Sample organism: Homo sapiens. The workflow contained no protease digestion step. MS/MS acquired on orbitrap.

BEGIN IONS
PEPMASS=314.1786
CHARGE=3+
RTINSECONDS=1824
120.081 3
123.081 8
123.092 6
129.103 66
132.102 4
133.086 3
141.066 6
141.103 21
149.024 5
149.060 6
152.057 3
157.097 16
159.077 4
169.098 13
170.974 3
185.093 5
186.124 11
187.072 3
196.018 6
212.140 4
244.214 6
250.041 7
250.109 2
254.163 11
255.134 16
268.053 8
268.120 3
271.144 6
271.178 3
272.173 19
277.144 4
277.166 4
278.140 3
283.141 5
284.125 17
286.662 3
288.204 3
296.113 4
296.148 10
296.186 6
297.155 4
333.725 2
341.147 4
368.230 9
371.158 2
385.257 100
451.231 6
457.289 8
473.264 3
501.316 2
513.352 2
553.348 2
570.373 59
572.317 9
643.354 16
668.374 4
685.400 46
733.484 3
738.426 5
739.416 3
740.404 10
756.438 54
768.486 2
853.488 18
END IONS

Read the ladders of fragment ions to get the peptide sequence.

Charge 3+ and m/z 314.1786 put the neutral mass of the precursor at 939.514 Da.

y series, read from the C-terminus, starting from water plus a proton (19.018):
y1 132.102: +113.084 = L/I
y2 288.204: +156.102 = R
y3 385.257: +97.053 = P
y4 513.352: +128.095 = K
y5 570.373: +57.021 = G
y6 685.400: +115.027 = D
y7 756.438: +71.038 = A
y8 853.488: +97.050 = P
Beyond the last y ion, up to the whole peptide (MH+): 87.03 = S

From a start of one proton (1.007), the b ions read from the N-terminal end:
b2 185.093: +184.086 = tentatively P + S, order unknown
b? 371.158: +186.065 = tentatively W, or A + D, or E + G, order unknown

The matching sequence is SPADGKPRL, which has a calculated mass of 939.514 Da. The masses do not tell L from I, so that choice is not read from the ladders.

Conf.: firm, 99%
What each peak is: y1 (132.10), int PA-CO (141.10), a2 (157.10), int AD-CO (159.08), int PA (169.10), b2 (185.09), int GK (186.12), int AD (187.07), int PR (254.16), y2-NH3 (271.18), int PAD (284.13), y2 (288.20), int PADG (341.15), y3-NH3 (368.23), b4 (371.16), y3 (385.26), y4 (513.35), y5-NH3 (553.35), y5 (570.37), y6-NH3 (668.37), y6 (685.40), y7-H2O (738.43), y7-NH3 (739.42), y7 (756.44), y8 (853.49)